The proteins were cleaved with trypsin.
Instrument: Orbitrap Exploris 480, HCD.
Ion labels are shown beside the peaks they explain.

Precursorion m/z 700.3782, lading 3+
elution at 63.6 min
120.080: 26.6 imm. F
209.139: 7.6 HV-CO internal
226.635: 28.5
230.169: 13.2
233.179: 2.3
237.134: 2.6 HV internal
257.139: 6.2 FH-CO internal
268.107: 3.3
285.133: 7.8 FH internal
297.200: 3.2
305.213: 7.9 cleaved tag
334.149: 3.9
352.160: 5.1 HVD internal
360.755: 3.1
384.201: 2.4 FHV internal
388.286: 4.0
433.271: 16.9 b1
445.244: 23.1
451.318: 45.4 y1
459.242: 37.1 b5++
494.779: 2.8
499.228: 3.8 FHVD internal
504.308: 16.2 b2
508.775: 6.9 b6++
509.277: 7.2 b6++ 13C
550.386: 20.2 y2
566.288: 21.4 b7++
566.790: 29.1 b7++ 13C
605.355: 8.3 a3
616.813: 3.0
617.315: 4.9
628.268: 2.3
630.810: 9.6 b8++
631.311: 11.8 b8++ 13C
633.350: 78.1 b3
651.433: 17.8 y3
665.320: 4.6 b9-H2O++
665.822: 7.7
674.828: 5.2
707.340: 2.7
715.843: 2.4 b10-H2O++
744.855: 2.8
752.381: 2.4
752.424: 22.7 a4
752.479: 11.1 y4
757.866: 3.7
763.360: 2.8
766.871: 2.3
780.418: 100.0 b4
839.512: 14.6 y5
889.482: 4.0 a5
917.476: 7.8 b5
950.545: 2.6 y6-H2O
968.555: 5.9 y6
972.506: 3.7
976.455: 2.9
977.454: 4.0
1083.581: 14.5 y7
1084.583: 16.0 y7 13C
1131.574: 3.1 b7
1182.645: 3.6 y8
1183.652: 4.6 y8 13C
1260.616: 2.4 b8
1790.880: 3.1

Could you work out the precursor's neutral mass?
Subtract 1.00728 from the m/z and multiply the result by 3: 2098.113 Da.

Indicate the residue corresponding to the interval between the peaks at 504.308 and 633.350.
The spacing of 129.042 matches glutamate (E), whose residue mass is 129.043.

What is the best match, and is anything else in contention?
(+304.21)-QAEFHVDESTTVK(+304.21)
How sure: high, 99%
Competing matches: n/a

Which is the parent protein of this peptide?
Alpha-1-antitrypsin 1-5 (Serpina1e, Q00898), residues 223 to 235.

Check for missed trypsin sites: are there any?
Missed sites: 0.

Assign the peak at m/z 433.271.
m/z 433.271 = b1; the first residue (Q), charge 1+.